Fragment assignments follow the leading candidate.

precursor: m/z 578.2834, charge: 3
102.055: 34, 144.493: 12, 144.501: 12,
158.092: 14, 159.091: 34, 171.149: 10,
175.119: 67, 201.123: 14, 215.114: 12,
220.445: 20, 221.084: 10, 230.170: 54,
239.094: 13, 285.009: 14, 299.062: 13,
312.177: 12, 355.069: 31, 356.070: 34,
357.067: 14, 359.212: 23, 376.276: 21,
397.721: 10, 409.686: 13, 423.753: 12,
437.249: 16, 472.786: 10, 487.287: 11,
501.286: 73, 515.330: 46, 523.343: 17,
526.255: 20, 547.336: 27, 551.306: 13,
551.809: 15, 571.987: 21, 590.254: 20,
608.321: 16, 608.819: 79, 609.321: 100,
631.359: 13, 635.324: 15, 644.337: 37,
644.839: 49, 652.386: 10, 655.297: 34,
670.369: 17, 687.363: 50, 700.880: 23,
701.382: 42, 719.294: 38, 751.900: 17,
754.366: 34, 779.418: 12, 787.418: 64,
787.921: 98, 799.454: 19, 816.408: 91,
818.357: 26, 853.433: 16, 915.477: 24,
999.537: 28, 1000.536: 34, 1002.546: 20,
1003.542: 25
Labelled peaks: 175.119 (y1 +R) | 312.177 (y2 +H) | 590.254 (y4 +MM[+15.9949]) | 719.294 (y5 +E) | 818.357 (y6 +V) | 409.686 (y6++) | 501.286 (b3 +[+229.1629]-GVD) | 687.363 (b4 +W) | 816.408 (b5 +E) | 915.477 (b6 +V) | 158.092 (y1-NH3) | 526.255 (y4-CH4SO) | 655.297 (y5-CH4SO) | 754.366 (y6-CH4SO) | 853.433 (y7-CH4SO) | 102.055 (imm E) | 159.091 (imm W) | 230.170 (cleaved tag)
Possible identities:
* [+229.1629]-GVDWEVVEMM[+15.9949]HR (weak)
* [+229.1629]-GVDWEVVEM[+15.9949]MHR (weak)
Same sequence; the site is what is uncertain.

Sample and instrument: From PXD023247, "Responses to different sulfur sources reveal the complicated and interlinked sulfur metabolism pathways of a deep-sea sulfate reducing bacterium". This sample is of Oceanidesulfovibrio marinus origin. Recorded for this sample: run type: fraction series; strain: CS1; material: cells. Digestion was done with trypsin. Peptides were fragmented with HCD and the spectra were recorded on Q Exactive Plus.